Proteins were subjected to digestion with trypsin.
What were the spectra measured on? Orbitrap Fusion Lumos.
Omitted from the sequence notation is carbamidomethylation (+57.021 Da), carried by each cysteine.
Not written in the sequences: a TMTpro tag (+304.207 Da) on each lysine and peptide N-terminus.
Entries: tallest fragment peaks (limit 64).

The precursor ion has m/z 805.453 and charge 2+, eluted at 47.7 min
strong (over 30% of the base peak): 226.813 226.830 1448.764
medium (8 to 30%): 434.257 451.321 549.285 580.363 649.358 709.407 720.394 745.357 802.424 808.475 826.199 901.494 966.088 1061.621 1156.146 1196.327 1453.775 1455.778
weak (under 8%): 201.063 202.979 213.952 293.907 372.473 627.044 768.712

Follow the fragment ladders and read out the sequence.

The precursor has m/z 805.453 and charge 2+, which gives a neutral mass of 1608.891 Da.

Take water plus a proton (19.018) as the start and read the y series from the C-terminus:
y1 451.321: +432.303 = K(+304.21)
y2 580.363: +129.042 = E
y3 709.407: +129.044 = E
y4 808.475: +99.068 = V
y? 1061.621: +253.146 = maybe P + R; order not shown
From the last y ion to the whole peptide (MH+): 548.28 = maybe D + E, or M(+15.99) + P, after taking off the terminal +304.21; order not shown

We read the b series from the N-terminus, starting from a proton (1.007):
b1 434.257: +433.250 = E with the terminal +304.21
b2 549.285: +115.028 = D
b? 802.424: +253.139 = maybe P + R; order not shown
b? 901.494: +99.070 = V
Step from the final b ion to the whole peptide (MH+ - H2O): 690.39 = residues not identified by this step

Result: ED(253.139 Da)VEEK, incomplete where a mass is shown.

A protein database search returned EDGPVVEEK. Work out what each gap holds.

253.139 Da is GPV, whose residues add up to 253.143.
Calculated mass 1608.886 Da; observed 1608.891 Da.

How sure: 99%
Peak annotations:
- b1+, 434.257
- y1+, 451.321
- b2+, 549.285
- y2+, 580.363
- y3+, 709.407
- b5+, 802.424
- y4+, 808.475
- b6+, 901.494
- y7+, 1061.621